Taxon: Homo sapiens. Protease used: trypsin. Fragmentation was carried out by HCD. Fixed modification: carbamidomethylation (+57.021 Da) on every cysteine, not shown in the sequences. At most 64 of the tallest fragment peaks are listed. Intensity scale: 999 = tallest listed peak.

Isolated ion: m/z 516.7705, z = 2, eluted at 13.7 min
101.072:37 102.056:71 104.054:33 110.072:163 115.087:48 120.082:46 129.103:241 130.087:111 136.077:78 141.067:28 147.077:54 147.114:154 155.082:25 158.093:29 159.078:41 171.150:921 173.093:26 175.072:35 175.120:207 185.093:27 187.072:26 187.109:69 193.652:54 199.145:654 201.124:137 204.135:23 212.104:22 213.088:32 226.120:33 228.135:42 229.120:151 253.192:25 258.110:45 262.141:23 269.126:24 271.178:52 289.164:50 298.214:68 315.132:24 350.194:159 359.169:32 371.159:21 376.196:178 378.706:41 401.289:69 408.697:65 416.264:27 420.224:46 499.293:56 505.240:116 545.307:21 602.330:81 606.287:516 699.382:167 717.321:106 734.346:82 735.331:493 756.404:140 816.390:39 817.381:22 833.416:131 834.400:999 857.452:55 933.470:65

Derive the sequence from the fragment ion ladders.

Precursor (2+) at m/z 516.7705: neutral mass 1031.526 Da.

Beginning at water plus a proton (19.018), read the y ions from the C-terminus:
y1 175.120: +156.102 = R
y 289.164: +114.044 = a mass that would fit N, or G + G
y 376.196: +87.032 = S
y 505.240: +129.044 = E
y 606.287: +101.047 = T
y 735.331: +129.044 = a mass that would fit E
y 834.400: +99.069 = V
y 933.470: +99.070 = V
Going from the last y ion to the whole peptide (MH+): 99.06 = V

b series, read from the N-terminus, starting from a proton (1.007):
b2 199.145: +198.138 = a mass that would fit V + V
b3 298.214: +99.069 = V

The steps fix VVV<gap 129.044>TES<gap 114.044>R, where a mass stands for residues that they leave open.

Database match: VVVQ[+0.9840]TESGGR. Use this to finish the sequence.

Q[+0.9840] accounts for the 129.044 gap (calc. 129.043).
GG accounts for the 114.044 gap (calc. 114.043).
The whole peptide comes to 1031.525 Da, against 1031.526 measured.

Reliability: almost certain
Matched peaks: 175.12 -> y(1)+, 289.16 -> y(3)+, 376.20 -> y(4)+, 505.24 -> y(5)+, 606.29 -> y(6)+, 735.33 -> y(7)+, 834.40 -> y(8)+, 933.47 -> y(9)+, 199.15 -> b(2)+, 298.21 -> b(3)+, 158.09 -> y(1)-NH3+, 359.17 -> y(4)-NH3+, 717.32 -> y(7)-H2O+, 816.39 -> y(8)-H2O+, 817.38 -> y(8)-NH3+, 408.70 -> y(8)-H2O++, 171.15 -> a(2)+, 201.12 -> int(VQ[+0.9840]-CO), 229.12 -> int(VQ[+0.9840]), 102.06 -> imm E